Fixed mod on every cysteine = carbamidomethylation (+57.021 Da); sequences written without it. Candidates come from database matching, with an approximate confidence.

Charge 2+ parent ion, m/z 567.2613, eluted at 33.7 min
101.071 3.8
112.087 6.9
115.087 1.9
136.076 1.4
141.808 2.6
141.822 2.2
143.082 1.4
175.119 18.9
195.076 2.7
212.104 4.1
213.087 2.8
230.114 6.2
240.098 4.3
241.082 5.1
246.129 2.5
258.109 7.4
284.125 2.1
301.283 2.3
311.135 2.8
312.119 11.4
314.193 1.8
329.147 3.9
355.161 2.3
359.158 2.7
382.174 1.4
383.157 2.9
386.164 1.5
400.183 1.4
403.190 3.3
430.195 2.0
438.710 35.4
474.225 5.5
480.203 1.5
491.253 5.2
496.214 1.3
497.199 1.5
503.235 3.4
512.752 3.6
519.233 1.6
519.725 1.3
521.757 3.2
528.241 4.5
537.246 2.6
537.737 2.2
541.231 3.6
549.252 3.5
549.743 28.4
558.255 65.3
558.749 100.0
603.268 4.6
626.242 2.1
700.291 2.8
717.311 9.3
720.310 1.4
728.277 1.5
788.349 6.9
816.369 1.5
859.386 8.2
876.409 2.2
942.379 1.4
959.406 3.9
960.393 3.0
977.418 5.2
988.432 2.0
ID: QEAANECRR
Match confidence: confident
Alternatives: -
Modifications: only the fixed ones
Molecular formula: C42H72N18O17S
Precursor error: +3.3 ppm
Matched intensity: 78%
Backbone bonds with an ion: 6 of 8
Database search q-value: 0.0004
Taxon: Homo sapiens
Neutral mass: 1132.508 Da
Cleavage: one end was not made by the enzyme
Order not shown by the fragments: N5-E6, C7-R8
Assigned peaks:
101.071: a1
112.087: immonium R-NH3
115.087: internal-AA-CO
143.082: internal-AA
175.119: y1
230.114: a2
240.098: b2-H2O
241.082: b2-NH3
258.109: b2
311.135: b3-H2O
312.119: b3-NH3
314.193: y2-NH3
329.147: b3
359.158: y5-NH3^2
382.174: b4-H2O
383.157: b4-NH3
400.183: b4
403.190: y6^2
430.195: y7-NH3^2
438.710: y7^2
474.225: y3-NH3
480.203: b8^2
491.253: y3
496.214: b5-H2O
497.199: b5-NH3
503.235: y8^2
558.255: parent-H2O^2
558.749: parent-NH3^2
603.268: y4-NH3
626.242: b6-NH3
717.311: y5-NH3
788.349: y6-NH3
859.386: y7-NH3
876.409: y7
942.379: b8-NH3
959.406: b8
988.432: y8-NH3

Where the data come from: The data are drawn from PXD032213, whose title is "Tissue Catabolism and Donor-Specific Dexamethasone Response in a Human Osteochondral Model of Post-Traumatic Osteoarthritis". Sample organism: Homo sapiens. Recorded for this sample: material: articular cartilage; clinical group: normal (Collins grade 0-1); treatment: no treatment; time: 21 days culture; medium: low-glucose phenol red-free DMEM. The digestion used trypsin. Data were collected with HCD fragmentation on Q Exactive HF-X.